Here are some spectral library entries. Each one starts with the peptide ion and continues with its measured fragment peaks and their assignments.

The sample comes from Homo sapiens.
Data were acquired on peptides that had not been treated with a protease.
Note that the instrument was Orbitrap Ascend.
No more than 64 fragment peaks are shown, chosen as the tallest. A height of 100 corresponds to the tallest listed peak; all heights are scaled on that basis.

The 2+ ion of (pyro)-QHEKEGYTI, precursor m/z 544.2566
110.07  14 = immonium H
120.08  14
129.10  10
131.08  7
132.10  10 = y1
136.08  23 = immonium Y
157.10  10
159.08  12
177.09  87
182.08  8
187.11  52
187.14  9
201.09  11
201.12  7
209.10  8
215.14  13 = y2-H2O
221.10  17 = a2
233.15  36 = y2
244.09  14
249.10  37 = b2
284.16  15
299.17  9
315.13  11
374.22  7
378.14  14 = b3
385.21  8
398.68  12
407.19  13
438.17  22
465.21  9
489.24  17
500.24  12
516.21  9
527.25  8
573.30  11
588.31  16
595.34  10
617.27  9 = b5-H2O
634.29  13
635.28  9 = b5
684.33  35
692.31  7 = b6
710.38  9 = y6
756.30  16
774.39  16
795.37  9
796.35  28
813.37  100
827.37  15 = a7
845.43  30
855.37  31 = b7
859.39  10
875.43  28
894.43  12
895.42  29
912.44  52
928.42  27 = a8
938.41  52 = b8-H2O
956.42  27 = b8
972.54  25
1069.50  21
1070.60  14
1413.73  19
1500.77  30
Conf.: 0.99

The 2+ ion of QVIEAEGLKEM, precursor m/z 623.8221
120.08  17
129.10  8
136.08  1
164.67  1
169.63  1
171.19  1
182.13  2
182.62  1
183.11  7
189.09  2
193.87  1
200.14  10 = a2
201.09  1
206.38  1
209.10  1
210.12  4 = b2-H2O
228.13  5 = b2
240.13  2
243.13  4
258.11  2 = int. AEG
258.78  1
261.09  3 = y2-H2O
279.10  2 = y2
296.20  1
307.43  1
309.18  100
324.19  2 = b3-NH3
341.22  2 = b3
407.20  7 = y3
428.25  2 = int. EGLK
453.23  2 = b4-NH3
456.28  2
472.24  1
540.29  5 = b10-H2O++
557.30  2
565.28  2
575.91  2
577.30  4 = y5
605.81  2
628.33  1
706.34  4 = y6
709.35  2 = b7-H2O
777.38  7 = y7
791.25  2
794.44  2
802.36  2
822.43  6 = b8-H2O
888.41  3 = y8-H2O
906.43  11 = y8
914.69  2
1019.51  21 = y9
1079.47  2
1228.62  29
Conf.: 0.99

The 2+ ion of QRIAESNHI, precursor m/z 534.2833
110.07  10 = immonium H
129.10  2
221.08  1
268.14  1 = b2-NH3
269.16  5 = y2
285.17  1 = b2
445.73  1
459.73  2 = b8-H2O++
516.28  1
525.28  7 = precursor-H2O++
598.33  2 = b5
685.36  2 = b6
702.39  1
767.37  1
768.37  3
771.41  2 = a7
781.40  1 = b7-H2O
782.38  3 = b7-NH3
799.41  28 = b7
808.36  1
874.41  3
891.45  7
896.47  6
908.47  12 = a8
919.43  9 = b8-NH3
936.46  27 = b8
938.46  2
950.49  2
954.48  11
1032.52  7
1050.54  36
1067.55  100 = precursor
Conf.: 0.99

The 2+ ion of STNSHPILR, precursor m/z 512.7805
110.07  4 = immonium H
116.07  2
129.10  1
135.04  1
136.08  2
138.05  1
143.08  2
152.06  1
152.08  1
161.09  3 = a2
171.08  2 = b2-H2O
175.12  6 = y1
187.11  29
189.09  2 = b2
201.12  1
225.10  2
237.13  1
239.11  1
271.18  1 = y2-NH3
284.16  4
285.12  1 = b3-H2O
288.20  2 = y2
303.13  1 = b3
318.20  3 = y5++
361.72  1 = y6++
374.69  1
382.68  2
386.20  1
390.16  2 = b4
392.62  1
398.73  2
410.23  1 = y7-NH3++
415.18  1
420.19  1
430.69  1
481.22  4
482.20  1
486.26  1
494.72  1
498.34  47 = y4
499.23  6 = a5
504.32  2
509.21  5 = b5-H2O
527.22  5 = b5
542.30  2
614.32  2
635.40  11 = y5
640.37  1
709.36  2 = a7
722.43  9 = y6
737.36  1 = b7
766.39  3
788.40  1
791.43  1
809.43  8
836.47  22 = y7
837.41  29
860.44  6
937.52  6 = y8
976.53  4
988.53  10
1006.54  11
1024.56  100 = precursor
Conf.: 0.99

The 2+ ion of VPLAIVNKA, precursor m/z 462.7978
120.08  1
129.10  8
136.08  2
149.05  1
157.13  2
169.13  7 = a2
173.09  1
183.15  17 = int. PL-CO
191.10  6
197.13  7 = b2
209.09  1
211.14  10 = int. PL
218.15  3 = y2
226.12  7
243.15  4 = int. NK
281.05  1
282.18  7 = int. PLA
310.21  2 = b3
315.17  2 = y3-NH3
325.19  2
332.19  6 = y3
341.02  4
342.22  2 = int. VNK
359.03  4
360.23  2
367.27  3
377.74  4
381.25  4 = b4
405.25  1
406.16  2
406.71  3
414.24  1 = y4-NH3
429.09  3
431.26  9 = y4
445.15  1
454.28  3 = precursor-NH3++
466.34  3 = a5
494.33  7 = b5
496.25  3
539.33  2
544.35  9 = y5
594.40  2
598.36  3 = y6-NH3
608.38  2 = int. PLAIVN
615.38  31 = y6
622.39  9
664.35  2
683.03  6
684.43  1
711.44  3 = y7-NH3
728.47  26 = y7
735.48  18
737.47  2
765.46  2
779.46  2
781.48  4
789.52  9
808.49  5 = y8-NH3
825.52  100 = y8
836.52  2
853.36  7
859.17  9
924.40  10
924.59  12 = precursor
Conf.: 0.99